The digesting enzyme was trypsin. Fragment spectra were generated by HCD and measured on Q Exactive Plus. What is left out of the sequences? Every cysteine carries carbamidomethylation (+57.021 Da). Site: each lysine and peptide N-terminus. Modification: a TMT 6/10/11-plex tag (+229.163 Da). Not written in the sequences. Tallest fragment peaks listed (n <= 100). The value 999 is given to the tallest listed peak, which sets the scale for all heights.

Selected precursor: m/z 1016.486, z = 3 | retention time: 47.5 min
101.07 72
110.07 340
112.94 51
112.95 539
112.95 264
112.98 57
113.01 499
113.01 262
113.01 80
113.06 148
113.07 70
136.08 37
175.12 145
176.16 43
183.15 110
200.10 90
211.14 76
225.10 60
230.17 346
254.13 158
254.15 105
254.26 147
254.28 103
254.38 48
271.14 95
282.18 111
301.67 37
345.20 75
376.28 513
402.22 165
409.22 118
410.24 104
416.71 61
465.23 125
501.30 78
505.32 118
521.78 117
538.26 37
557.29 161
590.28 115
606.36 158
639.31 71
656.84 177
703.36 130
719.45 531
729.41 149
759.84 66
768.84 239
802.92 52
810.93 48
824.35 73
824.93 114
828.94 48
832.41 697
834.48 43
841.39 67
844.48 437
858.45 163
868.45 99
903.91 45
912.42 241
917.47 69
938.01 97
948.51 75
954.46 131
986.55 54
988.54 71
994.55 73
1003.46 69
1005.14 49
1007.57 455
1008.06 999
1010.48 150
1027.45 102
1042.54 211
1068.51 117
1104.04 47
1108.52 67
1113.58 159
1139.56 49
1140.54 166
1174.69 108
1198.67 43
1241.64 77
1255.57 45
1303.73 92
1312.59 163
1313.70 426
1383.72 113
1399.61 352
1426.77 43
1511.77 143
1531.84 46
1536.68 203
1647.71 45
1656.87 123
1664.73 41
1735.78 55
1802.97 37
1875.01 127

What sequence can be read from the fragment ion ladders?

The precursor appears at m/z 1016.486 with charge 3+; its neutral mass is 3046.436 Da.

Reading from the C-terminal end, the y series starts at water plus a proton (19.018):
y1 175.12: +156.10 = R
y3 409.22: +234.10 = possibly A + Y, or F + S, or H + P
y4 538.26: +129.04 = E
y5 639.31: +101.05 = T
y7 841.39: +202.08 = possibly A + M, or T + T
y8 912.42: +71.03 = A
y9 1027.45: +115.03 = D
y10 1140.54: +113.09 = L/I
y11 1255.57: +115.03 = D
y12 1312.59: +57.02 = G
y13 1399.61: +87.02 = S
y14 1536.68: +137.07 = H
y15 1664.73: +128.05 = Q
y16 1735.78: +71.05 = A
Delta mass, final y ion to intact peptide (MH+): 1311.66 = a gap that this step does not resolve

Start at 1.007 (a proton) and follow the b series from the N-terminus:
b2 402.22: +401.21 = possibly D + G, after taking off the terminal +229.16
b4 590.28: +188.06 = possibly G + M, or S + T
b5 703.36: +113.08 = L/I
b6 832.41: +129.05 = E
b8 1042.54: +210.13 = possibly L/I + P
b9 1113.58: +71.04 = A
b10 1241.64: +128.06 = Q
b12 1383.72: +142.08 = maybe A + A
b13 1511.77: +128.05 = Q

Given the precursor mass, the b ion at 1241.64 and the y ion at 1735.78 break bonds that are 71.03 apart: A

Partial sequence: <gap 401.21><gap 188.06>LE<gap 210.13>AQAAQHSGDLDA<gap 202.08>TE<gap 234.10>R. Each L may be isoleucine.

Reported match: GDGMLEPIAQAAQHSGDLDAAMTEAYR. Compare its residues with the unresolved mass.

The gap of 401.21 is (tmt)-GD, calculated 401.211.
The gap of 188.06 is GM, calculated 188.062.
The gap of 210.13 is PI, calculated 210.137.
The gap of 202.08 is AM, calculated 202.078.
The gap of 234.10 is AY, calculated 234.100.
The whole peptide comes to 3046.433 Da, against 3046.436 measured.

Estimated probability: 0.99
What each peak is:
| m/z | ion |
|---|---|
| 175.12 | y1 |
| 409.22 | y3 |
| 538.26 | y4 |
| 639.31 | y5 |
| 841.39 | y7 |
| 912.42 | y8 |
| 1027.45 | y9 |
| 1140.54 | y10 |
| 1255.57 | y11 |
| 1312.59 | y12 |
| 1399.61 | y13 |
| 1536.68 | y14 |
| 768.84 | y14++ |
| 1664.73 | y15 |
| 1735.78 | y16 |
| 903.91 | y17++ |
| 1003.46 | y19++ |
| 1108.52 | y21++ |
| 402.22 | b2 |
| 590.28 | b4 |
| 703.36 | b5 |
| 832.41 | b6 |
| 1042.54 | b8 |
| 1113.58 | b9 |
| 1241.64 | b10 |
| 1383.72 | b12 |
| 1511.77 | b13 |
| 824.93 | b14++ |
| 868.45 | b15++ |
| 954.46 | b17++ |
| 1068.51 | b19++ |
| 1104.04 | b20++ |
| 1139.56 | b21++ |
| 824.35 | y7-NH3 |
| 759.84 | y14-H2O++ |
| 1647.71 | y15-NH3 |
| 1010.48 | p-H2O+++ |
| 271.14 | int(AQA) |
| 282.18 | int(PIA) |
| 410.24 | int(PIAQ) |
| 101.07 | imm Q |
| 110.07 | imm H |
| 136.08 | imm Y |
| 230.17 | whole tag |
Likely co-fragmented peptide: DRVEELLNDITEK (2+), giving y1 376.28, b2 501.30, y2 505.32, y3 606.36, y4 719.45, b4 729.41, y5 834.48, b5 858.45, y6 948.51, y8 1174.69, b8 1198.67, y9 1303.73, b10 1426.77, y11 1531.84, b12 1656.87